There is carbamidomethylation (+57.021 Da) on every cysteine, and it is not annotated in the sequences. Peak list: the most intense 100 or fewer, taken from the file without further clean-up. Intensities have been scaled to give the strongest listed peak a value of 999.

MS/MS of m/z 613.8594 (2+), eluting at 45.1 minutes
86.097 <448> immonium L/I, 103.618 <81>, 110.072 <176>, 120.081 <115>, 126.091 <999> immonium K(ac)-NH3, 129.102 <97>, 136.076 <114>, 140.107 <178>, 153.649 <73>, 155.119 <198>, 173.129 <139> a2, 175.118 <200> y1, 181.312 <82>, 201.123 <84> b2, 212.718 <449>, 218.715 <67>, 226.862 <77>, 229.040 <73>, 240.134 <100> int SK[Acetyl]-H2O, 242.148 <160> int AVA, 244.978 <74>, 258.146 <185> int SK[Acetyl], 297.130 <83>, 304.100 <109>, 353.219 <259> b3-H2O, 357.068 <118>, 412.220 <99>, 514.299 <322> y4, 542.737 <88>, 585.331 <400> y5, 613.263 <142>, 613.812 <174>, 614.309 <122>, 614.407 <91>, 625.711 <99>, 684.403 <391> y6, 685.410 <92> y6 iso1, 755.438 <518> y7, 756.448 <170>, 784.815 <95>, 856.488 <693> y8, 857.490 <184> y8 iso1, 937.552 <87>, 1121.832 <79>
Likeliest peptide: ISK[Acetyl]TAVAPIER (99%)
Modifications: acetylation on K3; Molecular formula: C54H95N15O17; Monoisotopic mass: 1225.7030 Da; Error: +1.0 ppm; Cleavages seen: 7 of 10; Organism: Mus musculus; Measured neutral mass: 1225.704 Da; Peptide ends: one end was not made by the enzyme

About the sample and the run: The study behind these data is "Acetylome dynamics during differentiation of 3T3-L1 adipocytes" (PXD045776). The sample under study is from Mus musculus. Recorded for this sample: strain: 3T3-L1; material: differentiating adipocyte cells; extract: acetyl-lysine peptide immunoaffinity enrichment. Proteins were proteolysed with trypsin. What were the spectra measured on? Q Exactive HF.